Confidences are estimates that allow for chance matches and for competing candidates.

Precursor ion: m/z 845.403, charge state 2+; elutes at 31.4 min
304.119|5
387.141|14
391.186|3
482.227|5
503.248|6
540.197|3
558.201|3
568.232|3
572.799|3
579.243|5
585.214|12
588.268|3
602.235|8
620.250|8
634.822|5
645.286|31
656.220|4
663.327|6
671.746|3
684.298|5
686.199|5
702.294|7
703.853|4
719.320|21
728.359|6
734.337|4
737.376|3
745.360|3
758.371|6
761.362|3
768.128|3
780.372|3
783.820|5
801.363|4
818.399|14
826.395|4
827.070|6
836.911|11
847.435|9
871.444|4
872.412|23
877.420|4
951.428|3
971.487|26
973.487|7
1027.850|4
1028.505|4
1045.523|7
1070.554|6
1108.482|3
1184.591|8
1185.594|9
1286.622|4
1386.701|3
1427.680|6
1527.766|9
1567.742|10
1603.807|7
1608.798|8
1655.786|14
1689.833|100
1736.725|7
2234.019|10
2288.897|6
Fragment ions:
- y4, 482.23
- y5, 645.29
- y6, 758.37
- y7, 872.41
- y8, 971.49
- y9, 1070.55
- y10, 1184.59
- y12, 1386.70
- y13^2, 737.38
- b3, 304.12
- b6, 620.25
- b7, 719.32
- b8, 818.40
- b10, 1045.52
- y11-NH3^2, 634.82
- y13-H2O^2, 728.36
- b6-H2O, 602.24
- b7-NH3, 702.29
- b8-NH3, 801.36
- b10-NH3, 1028.51
- y10 iso1, 1185.59
Plausible peptides:
* SESTTNVVNIYGN[+0.9840]YK	90%
Chemical formula: C73H112N18O28 | Theoretical neutral mass: 1688.7893 Da | Intensity explained: 38% | Bonds covered: 9 of 14 | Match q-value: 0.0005

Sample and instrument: Sample origin: Flavobacterium johnsoniae. Digestion protease: trypsin. Instrument used: timsTOF Pro.